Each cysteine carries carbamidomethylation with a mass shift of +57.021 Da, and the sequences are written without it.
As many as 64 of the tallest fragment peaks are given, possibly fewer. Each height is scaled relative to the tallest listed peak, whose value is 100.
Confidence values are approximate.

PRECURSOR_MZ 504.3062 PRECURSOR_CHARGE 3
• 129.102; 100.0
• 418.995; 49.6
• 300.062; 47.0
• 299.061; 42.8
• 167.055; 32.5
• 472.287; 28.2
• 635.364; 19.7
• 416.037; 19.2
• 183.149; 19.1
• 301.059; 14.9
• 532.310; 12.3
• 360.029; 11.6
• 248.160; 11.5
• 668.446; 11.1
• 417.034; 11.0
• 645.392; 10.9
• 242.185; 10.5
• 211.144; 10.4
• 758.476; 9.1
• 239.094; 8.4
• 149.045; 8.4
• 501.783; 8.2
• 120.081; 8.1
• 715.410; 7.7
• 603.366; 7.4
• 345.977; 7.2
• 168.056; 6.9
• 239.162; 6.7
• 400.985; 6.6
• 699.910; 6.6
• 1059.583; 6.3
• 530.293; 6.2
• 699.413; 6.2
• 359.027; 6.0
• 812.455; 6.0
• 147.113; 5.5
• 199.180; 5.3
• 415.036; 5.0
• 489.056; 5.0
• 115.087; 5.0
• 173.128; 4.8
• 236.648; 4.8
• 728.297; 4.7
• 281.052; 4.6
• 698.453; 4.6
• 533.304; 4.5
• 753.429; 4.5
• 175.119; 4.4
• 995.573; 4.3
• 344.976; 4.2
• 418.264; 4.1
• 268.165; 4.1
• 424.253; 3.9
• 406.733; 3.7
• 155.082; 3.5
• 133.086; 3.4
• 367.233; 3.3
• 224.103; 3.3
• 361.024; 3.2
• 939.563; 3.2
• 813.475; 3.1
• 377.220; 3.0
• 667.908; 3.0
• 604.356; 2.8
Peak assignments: 147.113 = y1; 248.160 = y2; 418.264 = y4; 532.310 = y5; 645.392 = y6; 758.476 = y7; 501.783 = y9(2+); 1059.583 = y10; 530.293 = y10(2+); 635.364 = y12(2+); 699.413 = y13(2+); 242.185 = b2; 753.429 = b7; 377.220 = b7(2+); 129.102 = y1-H2O; 995.573 = y10-CH4SO; 603.366 = y12-CH4SO(2+); 533.304 = y5 M+1; 699.910 = y13(2+) M+1
Call: IKPLGPM[Oxidation]LLNGLTK [0.99]
Modified residues: oxidation on M7
Theoretical neutral mass: 1509.8953 Da
Mass error: +1.0 ppm
Intensity explained: 34%
Bond coverage: 10 of 13
From protein: Proteasome adapter and scaffold protein ECM29 (ECPAS, Q5VYK3)
Residues: 391-404
Species: Homo sapiens
Measured neutral mass: 1509.897 Da
Order taken from the database: P3-L4, P6-M7, G11-L12

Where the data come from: The sample was taken from Homo sapiens. The instrument used was Q Exactive.